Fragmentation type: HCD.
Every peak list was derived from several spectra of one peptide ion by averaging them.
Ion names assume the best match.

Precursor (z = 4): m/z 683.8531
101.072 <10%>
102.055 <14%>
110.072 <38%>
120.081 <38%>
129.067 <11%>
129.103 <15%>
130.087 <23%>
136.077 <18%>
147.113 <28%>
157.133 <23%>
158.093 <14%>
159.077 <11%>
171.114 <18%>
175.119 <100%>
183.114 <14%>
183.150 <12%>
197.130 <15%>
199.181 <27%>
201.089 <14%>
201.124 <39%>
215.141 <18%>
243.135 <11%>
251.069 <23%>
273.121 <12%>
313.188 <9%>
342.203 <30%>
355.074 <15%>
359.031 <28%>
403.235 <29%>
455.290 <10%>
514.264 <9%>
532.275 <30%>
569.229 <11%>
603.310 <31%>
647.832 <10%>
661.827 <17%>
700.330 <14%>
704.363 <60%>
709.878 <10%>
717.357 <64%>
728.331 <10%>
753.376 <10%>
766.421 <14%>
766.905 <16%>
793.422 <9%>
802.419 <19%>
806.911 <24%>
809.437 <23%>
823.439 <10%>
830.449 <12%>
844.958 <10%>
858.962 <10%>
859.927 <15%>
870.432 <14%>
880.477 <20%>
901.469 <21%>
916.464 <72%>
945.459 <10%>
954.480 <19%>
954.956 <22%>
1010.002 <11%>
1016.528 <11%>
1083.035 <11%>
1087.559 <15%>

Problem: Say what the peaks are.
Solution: imm Q (101.072); imm E (102.055); imm Y (136.077); y1-NH3+ (158.093); y1+ (175.119); a2+ (201.124); y2-NH3+ (273.121); b3+ (342.203); y3+ (403.235); b4+ (455.290); y4-H2O+ (514.264); y4+ (532.275); y5+ (603.310); y6-NH3+ (700.330); y6+ (717.357); y7+ (830.449); y8+ (901.469); y9+ (1016.528); y20++ (1083.035); y10+ (1087.559)

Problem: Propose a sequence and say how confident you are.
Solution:
- IDILLEQPAYAGLPIADALNAELDR and a potassium ion in place of a proton (+37.956 Da), position not fixed by the fragments (prob. 0.99)

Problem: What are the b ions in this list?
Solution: b3 and b4.